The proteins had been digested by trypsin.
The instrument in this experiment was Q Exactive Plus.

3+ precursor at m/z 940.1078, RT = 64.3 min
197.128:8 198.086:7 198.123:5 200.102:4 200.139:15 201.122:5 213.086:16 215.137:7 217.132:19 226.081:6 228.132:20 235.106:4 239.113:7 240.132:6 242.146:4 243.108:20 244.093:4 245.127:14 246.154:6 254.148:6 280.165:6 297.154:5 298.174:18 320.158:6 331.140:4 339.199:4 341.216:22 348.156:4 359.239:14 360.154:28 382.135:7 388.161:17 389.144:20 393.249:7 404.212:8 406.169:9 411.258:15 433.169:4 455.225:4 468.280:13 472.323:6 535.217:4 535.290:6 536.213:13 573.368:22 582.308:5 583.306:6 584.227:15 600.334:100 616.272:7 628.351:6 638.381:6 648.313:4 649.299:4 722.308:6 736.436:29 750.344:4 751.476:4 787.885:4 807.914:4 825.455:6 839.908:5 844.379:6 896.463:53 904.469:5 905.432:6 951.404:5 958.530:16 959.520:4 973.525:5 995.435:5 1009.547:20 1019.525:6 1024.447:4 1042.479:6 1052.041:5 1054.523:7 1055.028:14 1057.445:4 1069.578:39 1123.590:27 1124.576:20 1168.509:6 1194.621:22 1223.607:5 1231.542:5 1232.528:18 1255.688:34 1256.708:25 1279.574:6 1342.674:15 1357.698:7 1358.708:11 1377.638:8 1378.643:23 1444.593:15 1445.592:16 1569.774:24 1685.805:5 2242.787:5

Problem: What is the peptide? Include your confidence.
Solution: QNYFITTHEDPDYANLC[Carbamidomethyl]YTILAR (99%)

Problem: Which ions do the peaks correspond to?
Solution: 226.081 [b2-NH3], 243.108 [b2], 246.154 [y2], 359.239 [y3], 382.135 [int HED], 388.161 [b3-H2O], 389.144 [b3-NH3], 406.169 [b3], 472.323 [y4], 536.213 [b4-NH3], 573.368 [y5], 616.272 [b10-H2O 2+], 648.313 [b5-H2O], 649.299 [b5-NH3], 722.308 [b12-H2O 2+], 736.436 [y6], 750.344 [b6-NH3], 896.463 [y7], 1009.547 [y8], 1123.590 [y9], 1194.621 [y10], 1231.542 [b10-H2O], 1232.528 [b10-NH3], 1357.698 [y11], 1358.708 [y11 iso1], 1444.593 [b12-NH3], 1445.592 [b12-NH3 iso1], 1569.774 [y13]